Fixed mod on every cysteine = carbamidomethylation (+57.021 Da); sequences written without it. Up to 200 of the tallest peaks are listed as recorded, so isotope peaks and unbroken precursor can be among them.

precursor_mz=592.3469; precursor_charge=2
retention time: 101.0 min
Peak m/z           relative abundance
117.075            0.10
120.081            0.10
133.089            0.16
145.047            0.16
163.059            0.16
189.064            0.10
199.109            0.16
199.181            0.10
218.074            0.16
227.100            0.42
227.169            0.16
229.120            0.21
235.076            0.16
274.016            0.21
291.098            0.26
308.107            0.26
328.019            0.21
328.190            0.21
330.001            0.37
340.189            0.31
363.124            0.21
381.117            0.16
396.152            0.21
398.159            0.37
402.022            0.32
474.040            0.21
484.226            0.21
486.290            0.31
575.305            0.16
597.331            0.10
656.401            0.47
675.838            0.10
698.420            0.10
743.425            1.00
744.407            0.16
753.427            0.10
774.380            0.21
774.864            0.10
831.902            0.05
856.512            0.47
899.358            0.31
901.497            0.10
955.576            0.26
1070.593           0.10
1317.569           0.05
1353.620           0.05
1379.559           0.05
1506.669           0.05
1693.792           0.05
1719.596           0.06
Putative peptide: LDVLSGLPEIK (probable)
Modifications: none
Monoisotopic mass: 1182.6860 Da
Error: -5.7 ppm
Explained intensity: 31%
Bond coverage: 6 of 10
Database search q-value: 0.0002
Measured neutral mass: 1182.679 Da
Residues the ladder does not order: G6-L7, P8-K11
Fragment matches: 486.290: y4 | 656.401: y6 | 743.425: y7 | 856.512: y8 | 955.576: y9 | 1070.593: y10 | 229.120: b2 | 328.190: b3 | 698.420: b7

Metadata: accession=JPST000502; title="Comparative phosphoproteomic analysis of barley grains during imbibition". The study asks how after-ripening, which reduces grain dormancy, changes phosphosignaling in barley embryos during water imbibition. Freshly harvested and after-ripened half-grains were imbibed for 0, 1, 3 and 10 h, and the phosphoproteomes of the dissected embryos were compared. Embryos from imbibed half-grains were extracted in 8 M urea, digested with Lys-C and trypsin, and SDB-XC desalted. Phosphopeptides were enriched by HAMMOC titania tips and analysed by LC-MS/MS on a TripleTOF 5600. The sample: organism: Hordeum vulgare; strain: Golden Promise; material: embryo; extract: phosphopeptide enrichment (HAMMOC, titania). Digestion was done with trypsin. The mass spectrometer was TripleTOF 5600.